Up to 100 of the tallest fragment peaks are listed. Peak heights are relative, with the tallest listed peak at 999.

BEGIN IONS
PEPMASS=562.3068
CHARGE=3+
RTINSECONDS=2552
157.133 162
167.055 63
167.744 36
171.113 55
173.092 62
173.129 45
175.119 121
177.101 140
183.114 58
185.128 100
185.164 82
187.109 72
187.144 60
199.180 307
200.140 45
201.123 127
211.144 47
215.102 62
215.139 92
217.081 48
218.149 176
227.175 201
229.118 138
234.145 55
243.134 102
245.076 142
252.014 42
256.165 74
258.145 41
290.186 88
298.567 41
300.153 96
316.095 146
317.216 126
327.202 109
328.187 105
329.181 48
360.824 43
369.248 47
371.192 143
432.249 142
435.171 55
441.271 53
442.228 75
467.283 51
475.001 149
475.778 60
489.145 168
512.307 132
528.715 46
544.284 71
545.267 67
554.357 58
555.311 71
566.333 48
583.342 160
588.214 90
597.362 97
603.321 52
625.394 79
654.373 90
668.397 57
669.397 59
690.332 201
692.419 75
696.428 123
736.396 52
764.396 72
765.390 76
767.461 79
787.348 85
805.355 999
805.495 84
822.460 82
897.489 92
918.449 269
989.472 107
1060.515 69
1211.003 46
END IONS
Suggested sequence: LLVDLAAAIDEEDVAK (0.99)
Calculated mass: 1683.8931 Da
Share of listed intensity explained: 48%
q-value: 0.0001
Stretches of unproven order: V3-D4, A15-K16
Assignments: [(199.180, "a2+"), (200.140, "y2-H2O+"), (201.123, "y2-NH3+"), (218.149, "y2+"), (227.175, "b2+"), (256.165, "internal LAA"), (300.153, "internal DLA"), (317.216, "y3+"), (327.202, "internal LAAA"), (328.187, "internal LVD"), (371.192, "internal DLAA"), (432.249, "y4+"), (441.271, "b4+"), (489.145, "internal DEED"), (554.357, "b5+"), (625.394, "b6+"), (690.332, "y6+"), (696.428, "b7+"), (767.461, "b8+"), (787.348, "y7-H2O+"), (805.355, "y7+"), (918.449, "y8+"), (989.472, "y9+"), (1060.515, "y10+")]

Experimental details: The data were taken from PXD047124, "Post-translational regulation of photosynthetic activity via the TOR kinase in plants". Derived from Nicotiana benthamiana. The sample: material: leaf; treatment: biotin labelling; extract: streptavidin enrichment of biotinylated proteins. Enzyme: trypsin. Spectra were recorded on Q Exactive using HCD fragmentation.